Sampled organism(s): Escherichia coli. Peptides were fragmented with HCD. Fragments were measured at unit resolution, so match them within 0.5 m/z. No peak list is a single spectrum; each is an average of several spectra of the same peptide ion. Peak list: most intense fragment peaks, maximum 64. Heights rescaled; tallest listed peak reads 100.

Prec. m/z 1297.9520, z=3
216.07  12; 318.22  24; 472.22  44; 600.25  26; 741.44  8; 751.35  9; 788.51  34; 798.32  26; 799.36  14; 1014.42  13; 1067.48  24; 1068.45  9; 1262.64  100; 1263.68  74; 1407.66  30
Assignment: E[Glu->pyro-Glu]N[Deamidated]GGMQSELMDQTNLPVILLGFDGSPVYDDTAVLNR
Posterior probability: 50%
Other contenders: E[Glu->pyro-Glu]NGGMQSELMDQTNLPVILLGFDGSPVYDDTAVLN[Deamidated]R (prob. 5%); another sequence or form (prob. 45%)
Too few site-determining ions to place the modification firmly.
Peaks accounted for under the best match: 788.51 is y7, 1262.64 is y11, 472.22 is b5, 600.25 is b6, 1407.66 is y26-H2O 2+, 798.32 is b8-H2O, 799.36 is b8-H2O 13C, 1263.68 is y11 13C